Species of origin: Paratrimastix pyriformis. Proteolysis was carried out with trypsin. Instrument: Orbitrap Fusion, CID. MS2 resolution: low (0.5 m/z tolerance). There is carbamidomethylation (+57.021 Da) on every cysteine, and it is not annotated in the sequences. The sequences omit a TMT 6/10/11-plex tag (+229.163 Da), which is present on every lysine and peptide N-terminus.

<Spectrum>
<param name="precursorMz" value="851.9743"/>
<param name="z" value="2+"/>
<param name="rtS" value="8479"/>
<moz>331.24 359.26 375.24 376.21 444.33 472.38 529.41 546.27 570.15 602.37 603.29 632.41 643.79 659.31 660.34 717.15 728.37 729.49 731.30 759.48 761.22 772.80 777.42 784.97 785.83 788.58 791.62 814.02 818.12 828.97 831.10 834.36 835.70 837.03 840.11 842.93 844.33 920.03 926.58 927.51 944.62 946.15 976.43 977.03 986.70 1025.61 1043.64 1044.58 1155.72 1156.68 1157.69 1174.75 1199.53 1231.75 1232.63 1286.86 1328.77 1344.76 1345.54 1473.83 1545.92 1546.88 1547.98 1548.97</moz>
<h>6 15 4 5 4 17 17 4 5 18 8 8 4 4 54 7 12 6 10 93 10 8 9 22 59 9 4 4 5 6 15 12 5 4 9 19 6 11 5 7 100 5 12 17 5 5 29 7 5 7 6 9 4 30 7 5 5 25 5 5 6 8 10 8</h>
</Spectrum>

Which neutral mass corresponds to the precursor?
1701.934 Da, i.e. (m/z − 1.00728) × 2.

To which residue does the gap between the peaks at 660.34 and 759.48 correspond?
The two peaks differ by 99.14; this matches valine (V), residue mass 99.07.

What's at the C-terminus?
The residue is arginine (R).

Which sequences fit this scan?
ELGMVPPVFELSR, 0.99

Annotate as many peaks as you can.
331.24: a(1)
359.26: b(1)
375.24: y(3)
444.33: a(2)
472.38: b(2)
529.41: b(3)
632.41: a(4)
660.34: b(4)
759.48: b(5)
842.93: prec-18^2
926.58: y(8)-18
927.51: y(8)-17
944.62: y(8)
1025.61: y(9)-18
1043.64: y(9)
1044.58: y(9) M+1
1156.68: y(10)-18
1174.75: y(10)
1231.75: y(11)
1232.63: y(11) M+1
1328.77: b(10)
1344.76: y(12)